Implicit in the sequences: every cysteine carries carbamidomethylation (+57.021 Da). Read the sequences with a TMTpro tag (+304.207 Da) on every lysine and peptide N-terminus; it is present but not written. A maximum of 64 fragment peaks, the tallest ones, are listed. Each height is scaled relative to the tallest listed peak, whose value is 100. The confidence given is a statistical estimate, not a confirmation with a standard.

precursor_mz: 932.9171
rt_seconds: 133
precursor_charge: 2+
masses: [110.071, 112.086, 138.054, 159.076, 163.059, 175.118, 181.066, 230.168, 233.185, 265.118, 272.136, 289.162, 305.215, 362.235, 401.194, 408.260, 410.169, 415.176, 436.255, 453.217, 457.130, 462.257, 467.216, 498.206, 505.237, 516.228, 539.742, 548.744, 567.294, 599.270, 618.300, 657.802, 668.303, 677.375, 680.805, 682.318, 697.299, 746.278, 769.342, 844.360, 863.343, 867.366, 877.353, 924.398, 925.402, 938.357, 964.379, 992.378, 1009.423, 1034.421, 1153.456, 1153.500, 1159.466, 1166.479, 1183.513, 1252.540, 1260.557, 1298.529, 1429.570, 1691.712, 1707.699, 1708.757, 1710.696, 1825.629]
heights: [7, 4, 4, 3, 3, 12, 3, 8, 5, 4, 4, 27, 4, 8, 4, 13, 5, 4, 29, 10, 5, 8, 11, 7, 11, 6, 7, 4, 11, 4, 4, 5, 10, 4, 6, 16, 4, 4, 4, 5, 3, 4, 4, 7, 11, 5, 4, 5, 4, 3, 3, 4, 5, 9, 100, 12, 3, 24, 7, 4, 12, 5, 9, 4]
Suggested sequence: MMN[Deamidated]GGHYTYSENR 99%
Modified residues: deamidation on N3 | Monoisotopic mass: 1863.8205 Da | Error: -0.4 ppm | Explained intensity: 61% | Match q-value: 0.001 | Organism: Homo sapiens | Measured neutral mass: 1863.820 Da
Identified fragments: y1 (175.118), y2 (289.162), y4 (505.237), y5 (668.303), y6 (769.342), y10 (1183.513), y11 (1298.529), y12 (1429.570), b1 (436.255), b2 (567.294), b3 (682.318), b6(2+) (467.216), b7(2+) (548.744), b8(2+) (599.270), b9(2+) (680.805), y2-NH3 (272.136), y10-NH3 (1166.479), b7-H2O(2+) (539.742), a1 (408.260), prec-NH3(2+) (924.398), int. YT (265.118), Imm-H (110.071), Imm-R-NH3 (112.086), whole tag (305.215)

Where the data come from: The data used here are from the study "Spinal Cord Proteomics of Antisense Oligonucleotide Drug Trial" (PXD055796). Species sampled: Homo sapiens. Recorded for this sample: run type: fraction series; material: spinal cord tissue; extract: high-pH reversed-phase peptide fraction; fraction: 57. The proteins were cleaved with trypsin. Setup: Orbitrap Astral, HCD.